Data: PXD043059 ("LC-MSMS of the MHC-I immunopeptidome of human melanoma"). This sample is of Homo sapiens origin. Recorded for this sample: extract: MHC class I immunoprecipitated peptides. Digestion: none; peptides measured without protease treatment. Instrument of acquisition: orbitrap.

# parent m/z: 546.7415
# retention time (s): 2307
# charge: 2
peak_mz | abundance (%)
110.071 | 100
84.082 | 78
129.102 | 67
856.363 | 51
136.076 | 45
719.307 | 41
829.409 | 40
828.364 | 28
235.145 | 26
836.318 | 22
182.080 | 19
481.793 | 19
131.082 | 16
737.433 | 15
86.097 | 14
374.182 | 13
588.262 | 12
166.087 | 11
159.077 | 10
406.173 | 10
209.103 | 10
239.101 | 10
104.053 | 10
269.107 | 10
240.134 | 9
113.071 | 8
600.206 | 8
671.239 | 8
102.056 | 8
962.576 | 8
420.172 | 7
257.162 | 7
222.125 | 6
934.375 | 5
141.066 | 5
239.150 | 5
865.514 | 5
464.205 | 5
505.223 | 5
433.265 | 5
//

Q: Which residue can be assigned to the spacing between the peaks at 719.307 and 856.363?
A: The observed gap, 137.056, agrees with the residue mass of histidine (H), 137.059.

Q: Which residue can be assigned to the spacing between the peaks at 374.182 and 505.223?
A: The gap equals 131.041 and corresponds to methionine (M), which has a residue mass of 131.040.

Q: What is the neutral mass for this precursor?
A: Take the m/z, subtract 1.00728, multiply what remains by 2, and you get 1091.468 Da.

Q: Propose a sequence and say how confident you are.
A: KQSEDMHAF
Assignment confidence: 99%

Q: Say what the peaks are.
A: 84.082 immonium K-NH3, 102.056 immonium E, 104.053 immonium M, 110.071 immonium H, 166.087 y1, 239.150 b2-H2O, 240.134 b2-NH3, 257.162 b2, 374.182 y3, 420.172 b7-NH3++, 464.205 b8++, 505.223 y4, 588.262 b5, 719.307 b6, 828.364 a7, 836.318 y7, 856.363 b7

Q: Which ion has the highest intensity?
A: That's immonium H at m/z 110.071, in other words the immonium ion of histidine.

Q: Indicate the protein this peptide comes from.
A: Dihydroxyacetone phosphate acyltransferase (GNPAT, O15228), residues 357 to 365.

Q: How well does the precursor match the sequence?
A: The calculated value is m/z 546.7426, and the resulting error is -2.0 ppm.